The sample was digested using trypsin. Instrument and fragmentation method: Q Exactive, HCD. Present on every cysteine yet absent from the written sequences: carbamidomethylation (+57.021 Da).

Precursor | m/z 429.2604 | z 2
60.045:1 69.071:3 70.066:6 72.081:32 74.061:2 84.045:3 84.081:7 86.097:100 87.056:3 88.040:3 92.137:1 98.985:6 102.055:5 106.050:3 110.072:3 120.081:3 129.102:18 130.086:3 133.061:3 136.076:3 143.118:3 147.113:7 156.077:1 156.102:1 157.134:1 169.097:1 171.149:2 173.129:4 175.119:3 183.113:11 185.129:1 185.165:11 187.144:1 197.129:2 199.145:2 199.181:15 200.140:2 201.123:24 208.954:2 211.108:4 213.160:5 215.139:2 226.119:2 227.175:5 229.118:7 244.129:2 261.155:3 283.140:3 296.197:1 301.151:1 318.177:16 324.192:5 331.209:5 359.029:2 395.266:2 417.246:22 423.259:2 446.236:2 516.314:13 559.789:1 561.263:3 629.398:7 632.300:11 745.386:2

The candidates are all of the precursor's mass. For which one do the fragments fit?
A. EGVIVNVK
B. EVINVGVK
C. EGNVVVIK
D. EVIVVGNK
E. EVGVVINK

Select D (EVIVVGNK). The number of matched b and y ions is 1 for A, 4 for B, 1 for C, 7 for D and 4 for E.

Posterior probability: 99%
Matched peaks: 86.10 (immonium L/I), 72.08 (immonium V), 201.12 (a2), 417.25 (y4), 129.10 (y1-H2O), 318.18 (y3), 516.31 (y5), 185.17 (internal VI-CO), 229.12 (b2), 147.11 (y1), 84.08 (immonium K-NH3), 629.40 (y6), 213.16 (internal VI), 324.19 (b3-H2O), 102.06 (a1), 211.11 (b2-H2O), 261.16 (y2), 84.05 (immonium E-H2O), 130.09 (y1-NH3), 87.06 (immonium N), 171.15 (internal VV-CO), 244.13 (y2-NH3), 199.15 (internal VV), 423.26 (b4-H2O), 301.15 (y3-NH3)